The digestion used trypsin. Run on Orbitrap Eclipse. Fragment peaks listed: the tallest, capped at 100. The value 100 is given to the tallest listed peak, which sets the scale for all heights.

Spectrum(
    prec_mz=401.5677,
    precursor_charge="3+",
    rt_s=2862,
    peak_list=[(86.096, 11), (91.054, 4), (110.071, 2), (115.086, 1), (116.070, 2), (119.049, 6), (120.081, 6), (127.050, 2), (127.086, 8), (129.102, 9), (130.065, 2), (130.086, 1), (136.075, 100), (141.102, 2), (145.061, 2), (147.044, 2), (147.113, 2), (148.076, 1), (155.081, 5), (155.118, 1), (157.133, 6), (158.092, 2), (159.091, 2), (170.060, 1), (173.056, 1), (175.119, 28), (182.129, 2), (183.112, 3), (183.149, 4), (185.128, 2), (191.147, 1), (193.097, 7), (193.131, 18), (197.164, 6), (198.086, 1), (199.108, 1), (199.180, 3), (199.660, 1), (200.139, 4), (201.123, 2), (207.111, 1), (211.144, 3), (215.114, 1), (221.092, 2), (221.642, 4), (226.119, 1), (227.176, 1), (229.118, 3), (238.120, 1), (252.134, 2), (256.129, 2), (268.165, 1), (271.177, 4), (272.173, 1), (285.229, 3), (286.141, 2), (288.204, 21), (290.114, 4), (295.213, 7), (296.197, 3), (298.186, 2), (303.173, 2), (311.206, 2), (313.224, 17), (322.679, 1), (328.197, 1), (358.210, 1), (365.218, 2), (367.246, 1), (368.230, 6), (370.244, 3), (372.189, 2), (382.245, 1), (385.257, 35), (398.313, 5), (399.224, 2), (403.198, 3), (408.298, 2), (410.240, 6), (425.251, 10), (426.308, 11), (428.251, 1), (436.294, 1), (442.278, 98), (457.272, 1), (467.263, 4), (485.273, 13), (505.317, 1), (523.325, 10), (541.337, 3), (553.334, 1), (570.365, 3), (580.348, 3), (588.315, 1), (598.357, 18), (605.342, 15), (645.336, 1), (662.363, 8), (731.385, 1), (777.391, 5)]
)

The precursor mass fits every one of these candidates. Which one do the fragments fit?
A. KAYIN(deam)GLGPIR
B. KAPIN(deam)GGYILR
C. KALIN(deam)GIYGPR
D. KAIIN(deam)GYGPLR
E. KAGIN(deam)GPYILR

Option D, KAIIN(deam)GYGPLR. How many b and y ions match? 7 for A, 3 for B, 11 for C, 15 for D and 5 for E.

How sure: confident
Peak identities: 175.119: y1 +R, 288.204: y2 +L, 385.257: y3 +P, 193.131: y3++, 442.278: y4 +G, 221.642: y4++, 605.342: y5 +Y, 303.173: y5++, 662.363: y6 +G, 777.391: y7 +N(deam), 200.139: b2 +KA, 313.224: b3 +I, 426.308: b4 +I, 541.337: b5 +N(deam), 598.357: b6 +G, 158.092: y1-NH3, 271.177: y2-NH3, 367.246: y3-H2O, 368.230: y3-NH3, 425.251: y4-NH3, 588.315: y5-NH3, 645.336: y6-NH3, 182.129: b2-H2O, 183.112: b2-NH3, 295.213: b3-H2O, 296.197: b3-NH3, 408.298: b4-H2O, 523.325: b5-H2O, 580.348: b6-H2O, 285.229: a3, 398.313: a4, 570.365: a6, 127.086: GP-CO internal, 145.061: N(deam)G-CO internal, 155.081: GP internal, 157.133: AI-CO internal, 173.056: N(deam)G internal, 183.149: PL-CO internal, 185.128: AI internal, 193.097: GY-CO internal, 199.180: II-CO internal, 201.123: IN(deam)-CO internal, 211.144: PL internal, 221.092: GY internal, 227.176: II internal, 229.118: IN(deam) internal, 268.165: GPL internal, 286.141: IN(deam)G internal, 399.224: IIN(deam)G internal, 86.096: Imm-L/I, 136.075: Imm-Y